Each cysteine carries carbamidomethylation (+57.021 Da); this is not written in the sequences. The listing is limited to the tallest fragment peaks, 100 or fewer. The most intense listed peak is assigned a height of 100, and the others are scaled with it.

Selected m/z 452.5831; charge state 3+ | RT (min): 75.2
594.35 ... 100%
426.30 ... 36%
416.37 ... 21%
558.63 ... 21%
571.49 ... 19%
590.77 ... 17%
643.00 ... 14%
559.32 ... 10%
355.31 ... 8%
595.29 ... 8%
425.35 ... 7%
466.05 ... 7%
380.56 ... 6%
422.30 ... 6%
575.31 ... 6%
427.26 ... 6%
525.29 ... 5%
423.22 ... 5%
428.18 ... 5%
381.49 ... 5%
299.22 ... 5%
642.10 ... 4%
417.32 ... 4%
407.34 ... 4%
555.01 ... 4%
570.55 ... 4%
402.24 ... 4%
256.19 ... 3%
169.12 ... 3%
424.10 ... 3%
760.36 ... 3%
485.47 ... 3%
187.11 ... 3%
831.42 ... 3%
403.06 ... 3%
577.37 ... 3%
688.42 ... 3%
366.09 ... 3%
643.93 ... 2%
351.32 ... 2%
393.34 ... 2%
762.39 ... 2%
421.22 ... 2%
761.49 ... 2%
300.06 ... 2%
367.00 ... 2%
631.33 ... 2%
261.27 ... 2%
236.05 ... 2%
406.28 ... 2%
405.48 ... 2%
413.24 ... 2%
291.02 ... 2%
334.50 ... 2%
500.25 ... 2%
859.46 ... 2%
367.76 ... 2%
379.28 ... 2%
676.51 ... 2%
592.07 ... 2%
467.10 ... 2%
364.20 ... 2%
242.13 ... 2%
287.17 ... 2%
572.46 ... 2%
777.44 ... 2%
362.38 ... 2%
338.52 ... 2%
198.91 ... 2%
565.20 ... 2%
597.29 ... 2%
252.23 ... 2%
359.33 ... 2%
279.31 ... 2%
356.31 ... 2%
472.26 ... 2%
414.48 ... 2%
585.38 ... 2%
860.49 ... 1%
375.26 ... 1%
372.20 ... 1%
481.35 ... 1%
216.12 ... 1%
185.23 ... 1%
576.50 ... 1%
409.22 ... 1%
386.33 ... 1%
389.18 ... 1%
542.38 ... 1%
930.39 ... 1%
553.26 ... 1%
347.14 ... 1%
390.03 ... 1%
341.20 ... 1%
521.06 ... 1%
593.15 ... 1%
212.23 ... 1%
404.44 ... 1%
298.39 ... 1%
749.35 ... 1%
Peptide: APAFR[+10.0083]DYVAVAR[+10.0083], very strong, 99%
Mods: a heavy SILAC label on R5 and a heavy SILAC label on R12 | Mass error: +1.0 ppm | Matched intensity: 47% | Cleavages seen: 10 of 11 | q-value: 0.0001 | Source protein: DNA-dependent protein kinase catalytic subunit (PRKDC, P78527) | Location: 4071-4082 | Order taken from the database: A11-R12
Annotated peaks:
* 169.12 = b2
* 256.19 = y2
* 355.31 = y3
* 356.31 = y3+i
* 402.24 = y7^2
* 416.37 = b7^2
* 426.30 = y4
* 427.26 = y4+i
* 485.47 = y8^2
* 558.63 = y9^2
* 594.35 = y10^2
* 643.00 = y11^2
* 688.42 = y6
* 831.42 = b7

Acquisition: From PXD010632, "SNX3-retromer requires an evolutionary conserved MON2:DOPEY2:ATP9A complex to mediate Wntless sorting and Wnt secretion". Sample species: Homo sapiens. The sample: strain: RPE-1; material: cell lysate; extract: GFP nanotrap immunoprecipitation; silac channels: GFP (light), GFP-SNX3 (medium), GFP-SNX12 (heavy). Protein cleavage by trypsin. Which instrument and fragmentation? LTQ Orbitrap Velos and CID. MS2 resolution: low (0.5 m/z tolerance).